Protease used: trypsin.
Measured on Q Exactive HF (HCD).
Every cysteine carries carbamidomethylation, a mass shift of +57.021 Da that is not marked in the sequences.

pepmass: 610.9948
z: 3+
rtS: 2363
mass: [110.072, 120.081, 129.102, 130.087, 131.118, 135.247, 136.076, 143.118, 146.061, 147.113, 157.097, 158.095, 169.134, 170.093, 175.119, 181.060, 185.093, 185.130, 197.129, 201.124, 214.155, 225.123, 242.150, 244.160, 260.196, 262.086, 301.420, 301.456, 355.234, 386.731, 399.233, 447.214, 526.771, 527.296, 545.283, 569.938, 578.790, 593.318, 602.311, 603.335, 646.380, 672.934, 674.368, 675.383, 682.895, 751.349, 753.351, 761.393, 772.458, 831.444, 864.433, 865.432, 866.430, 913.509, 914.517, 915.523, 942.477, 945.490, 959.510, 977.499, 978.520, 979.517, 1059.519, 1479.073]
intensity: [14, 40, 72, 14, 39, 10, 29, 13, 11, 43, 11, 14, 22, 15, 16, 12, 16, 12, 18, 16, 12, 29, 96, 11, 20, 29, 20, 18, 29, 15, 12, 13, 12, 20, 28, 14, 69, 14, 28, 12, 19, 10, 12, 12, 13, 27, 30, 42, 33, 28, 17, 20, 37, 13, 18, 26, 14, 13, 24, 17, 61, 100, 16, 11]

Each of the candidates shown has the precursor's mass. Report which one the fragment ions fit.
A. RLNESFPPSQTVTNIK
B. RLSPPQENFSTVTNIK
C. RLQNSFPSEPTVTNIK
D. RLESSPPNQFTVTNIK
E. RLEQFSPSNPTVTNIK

The answer is RLEQFSPSNPTVTNIK, option E. Compare the matched b and y ions: 3 for A, 3 for B, 6 for C, 4 for D and 11 for E.

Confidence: secure
Peak identities: 147.11 y1, 260.20 y2, 772.46 y7, 386.73 y7++, 399.23 b3, 527.30 b4, 674.37 b5, 761.39 b6, 945.49 b8, 1059.52 b9, 578.79 b10++, 129.10 y1-H2O, 130.09 y1-NH3, 120.08 imm. F